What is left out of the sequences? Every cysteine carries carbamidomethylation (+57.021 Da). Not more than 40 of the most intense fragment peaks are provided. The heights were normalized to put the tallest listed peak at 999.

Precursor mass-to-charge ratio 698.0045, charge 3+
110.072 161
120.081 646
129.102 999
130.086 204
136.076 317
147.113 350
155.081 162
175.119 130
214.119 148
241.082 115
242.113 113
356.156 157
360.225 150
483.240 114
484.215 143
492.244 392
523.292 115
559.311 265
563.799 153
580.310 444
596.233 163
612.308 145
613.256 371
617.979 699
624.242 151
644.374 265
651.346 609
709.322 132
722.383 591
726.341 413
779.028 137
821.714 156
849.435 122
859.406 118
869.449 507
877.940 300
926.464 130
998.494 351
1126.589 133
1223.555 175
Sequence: [Gln->pyro-Glu]-QEPGSNQEIKEFAAGYNVK 99%
PTMs: cyclisation to pyroglutamate on the N-terminus | Chemical formula: C92H138N24O32 | Precursor error: +0.4 ppm | Bond coverage: 13 of 18
Labelled peaks: 147.113 is y1, 360.225 is y3, 523.292 is y4, 580.310 is y5, 651.346 is y6, 722.383 is y7, 869.449 is y8, 998.494 is y9, 1126.589 is y10, 563.799 is y10++, 849.435 is y15++, 877.940 is y16++, 926.464 is y17++, 617.979 is y17+++, 241.082 is b2, 596.233 is b6, 1223.555 is b11, 129.102 is y1-H2O, 130.086 is y1-NH3, 155.081 is int. PG, 214.119 is int. NV, 242.113 is int. PGS, 356.156 is int. PGSN, 484.215 is int. PGSNQ, 613.256 is int. PGSNQE, 120.081 is imm F, 136.076 is imm Y

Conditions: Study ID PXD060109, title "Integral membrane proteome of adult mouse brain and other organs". Sample species: Mus musculus. Sample details: genotype: wild type; material: kidney; extract: integral membrane fraction (carbonate-extracted); time: adult. Enzyme used for proteolysis: trypsin.